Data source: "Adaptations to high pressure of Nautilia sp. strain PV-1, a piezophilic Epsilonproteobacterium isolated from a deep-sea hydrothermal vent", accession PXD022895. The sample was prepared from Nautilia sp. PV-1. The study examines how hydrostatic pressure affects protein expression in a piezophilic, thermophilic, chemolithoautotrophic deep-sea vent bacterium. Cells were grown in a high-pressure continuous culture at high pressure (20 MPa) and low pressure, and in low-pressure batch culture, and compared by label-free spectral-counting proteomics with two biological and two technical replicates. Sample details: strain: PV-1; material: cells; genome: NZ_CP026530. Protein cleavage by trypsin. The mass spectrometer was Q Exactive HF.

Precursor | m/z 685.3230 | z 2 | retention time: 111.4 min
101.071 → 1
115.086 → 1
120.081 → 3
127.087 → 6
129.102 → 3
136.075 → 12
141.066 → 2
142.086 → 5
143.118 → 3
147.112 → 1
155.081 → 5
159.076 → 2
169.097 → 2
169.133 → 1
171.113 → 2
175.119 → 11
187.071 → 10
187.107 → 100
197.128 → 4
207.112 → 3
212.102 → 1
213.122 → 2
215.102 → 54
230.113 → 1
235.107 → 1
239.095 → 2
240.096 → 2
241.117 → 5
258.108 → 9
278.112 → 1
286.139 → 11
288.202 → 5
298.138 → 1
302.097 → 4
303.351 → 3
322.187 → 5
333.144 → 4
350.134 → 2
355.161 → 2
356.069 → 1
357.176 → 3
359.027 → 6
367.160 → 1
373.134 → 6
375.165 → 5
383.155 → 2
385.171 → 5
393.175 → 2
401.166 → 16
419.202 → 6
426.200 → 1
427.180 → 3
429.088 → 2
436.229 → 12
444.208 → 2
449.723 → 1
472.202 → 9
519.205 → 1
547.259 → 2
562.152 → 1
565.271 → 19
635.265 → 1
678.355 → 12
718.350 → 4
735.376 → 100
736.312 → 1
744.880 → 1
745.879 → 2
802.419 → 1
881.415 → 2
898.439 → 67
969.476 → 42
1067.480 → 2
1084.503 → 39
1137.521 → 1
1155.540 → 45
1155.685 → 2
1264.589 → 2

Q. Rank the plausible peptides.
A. DVADAYGLENFR
Confidence: high, 99%

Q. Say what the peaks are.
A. 120.08 is immonium F, 136.08 is immonium Y, 143.12 is internal-VA-CO, 159.08 is internal-AD-CO, 171.11 is internal-VA, 175.12 is y1, 187.07 is internal-AD, 187.11 is a2, 207.11 is internal-AY-CO, 215.10 is b2, 235.11 is internal-AY, 258.11 is internal-ADA, 286.14 is b3, 322.19 is y2, 350.13 is internal-DAY, 357.18 is internal-LEN, 383.16 is b4-H2O, 401.17 is b4, 419.20 is y3-NH3, 436.23 is y3, 444.21 is a5, 449.72 is y7++, 472.20 is b5, 547.26 is y4-H2O, 565.27 is y4, 635.27 is b6, 678.36 is y5, 718.35 is y6-NH3, 735.38 is y6, 881.42 is y7-NH3, 898.44 is y7, 969.48 is y8, 1067.48 is y9-NH3, 1084.50 is y9, 1137.52 is y10-H2O, 1155.54 is y10

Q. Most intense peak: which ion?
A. You are looking at a2 at m/z 187.107, which corresponds to the first 2 residues (DV), charge 1+, minus CO.